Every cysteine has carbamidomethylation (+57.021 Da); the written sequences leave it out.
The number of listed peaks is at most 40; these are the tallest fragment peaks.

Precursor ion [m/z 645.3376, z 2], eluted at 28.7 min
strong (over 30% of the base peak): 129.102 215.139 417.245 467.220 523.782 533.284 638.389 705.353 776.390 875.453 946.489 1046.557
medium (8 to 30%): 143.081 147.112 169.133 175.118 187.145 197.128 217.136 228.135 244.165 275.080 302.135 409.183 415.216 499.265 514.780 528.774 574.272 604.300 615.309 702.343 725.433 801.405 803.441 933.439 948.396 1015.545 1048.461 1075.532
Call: ITEAVATATEQR (confidence 99%)
Molecular formula: C53H92N16O21 | Calculated monoisotopic mass: 1288.6623 Da | Error: -1.3 ppm | Explained intensity: 35% | Bonds covered: 7 of 11 | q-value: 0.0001 | Protein: Protein CASP (CUX1, Q13948) | Residues: 428-439 | Species: Homo sapiens | Precursor neutral mass: 1288.661 Da | Order not fixed by the main ion series: I1-T2, A8-Q11
Ions assigned:
mz,ion
175.118,y1
604.300,y5
705.353,y6
776.390,y7
875.453,y8
946.489,y9
1075.532,y10
215.139,b2
415.216,b4
197.128,b2-H2O
187.145,a2
302.135,int. TEA

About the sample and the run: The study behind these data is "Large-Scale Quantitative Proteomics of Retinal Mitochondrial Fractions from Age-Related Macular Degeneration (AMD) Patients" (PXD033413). The analysed material came from Homo sapiens. The sample: material: retinal pigment epithelium, organelle-enriched fraction; clinical group: no AMD (Minnesota Grading System stage 1). The enzyme used for digestion was trypsin. The measurements were made on Orbitrap Fusion Lumos.